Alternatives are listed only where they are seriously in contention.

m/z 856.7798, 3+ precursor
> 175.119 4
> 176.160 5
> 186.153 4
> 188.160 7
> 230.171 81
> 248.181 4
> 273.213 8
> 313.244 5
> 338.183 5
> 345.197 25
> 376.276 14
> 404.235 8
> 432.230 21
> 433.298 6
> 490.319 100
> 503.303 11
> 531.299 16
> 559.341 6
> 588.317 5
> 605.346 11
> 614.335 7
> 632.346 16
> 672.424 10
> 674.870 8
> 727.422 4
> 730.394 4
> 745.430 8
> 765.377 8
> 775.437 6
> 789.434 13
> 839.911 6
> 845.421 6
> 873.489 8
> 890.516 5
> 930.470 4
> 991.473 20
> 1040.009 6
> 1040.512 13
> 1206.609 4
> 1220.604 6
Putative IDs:
1. [TMT6plex]-DSVTLQW[Dioxidation]EK[TMT6plex]PEC[Carbamidomethyl]DGGK[TMT6plex] (90%)
Molecular formula: C102[13C]12H181N24[15N]3O37S | Theoretical neutral mass: 2567.3146 Da | Mass error: +1.2 ppm | Explained intensity: 83% | Backbone bonds with an ion: 13 of 15 | Protein's organism: Mus musculus | Neutral mass: 2567.318 Da
Fragment assignments:
> 175.119 4 (n/a)
> 176.160 5 (n/a)
> 186.153 4 (n/a)
> 188.160 7 (n/a)
> 230.171 81 (intact tag)
> 248.181 4 (n/a)
> 273.213 8 (n/a)
> 313.244 5 (n/a)
> 338.183 5 (n/a)
> 345.197 25 (b1)
> 376.276 14 (y1)
> 404.235 8 (a2)
> 432.230 21 (b2)
> 433.298 6 (y2)
> 490.319 100 (y3)
> 503.303 11 (a3)
> 531.299 16 (b3)
> 559.341 6 (n/a)
> 588.317 5 (y4-NH3)
> 605.346 11 (y4)
> 614.335 7 (b4-H2O)
> 632.346 16 (b4)
> 672.424 10 (n/a)
> 674.870 8 (y8++)
> 727.422 4 (b5-H2O)
> 730.394 4 (n/a)
> 745.430 8 (b5)
> 765.377 8 (y5)
> 775.437 6 (n/a)
> 789.434 13 (b9++)
> 839.911 6 (y10-NH3++)
> 845.421 6 (n/a)
> 873.489 8 (b6)
> 890.516 5 (n/a)
> 930.470 4 (n/a)
> 991.473 20 (y7)
> 1040.009 6 (b13++)
> 1040.512 13 (b13++ isotope)
> 1206.609 4 (n/a)
> 1220.604 6 (b8)

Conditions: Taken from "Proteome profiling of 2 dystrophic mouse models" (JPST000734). The sample was taken from Mus musculus. Recorded for this sample: strain: C57BL/6 background; material: tibialis anterior muscle; health: mixed: healthy and Duchenne muscular dystrophy models; multiplexed genotypes: wild type, mdx, mdx52 (3 mice each); fraction: IEF fraction 29. The digestion used trypsin. Instrument: Q Exactive (fragmentation by HCD).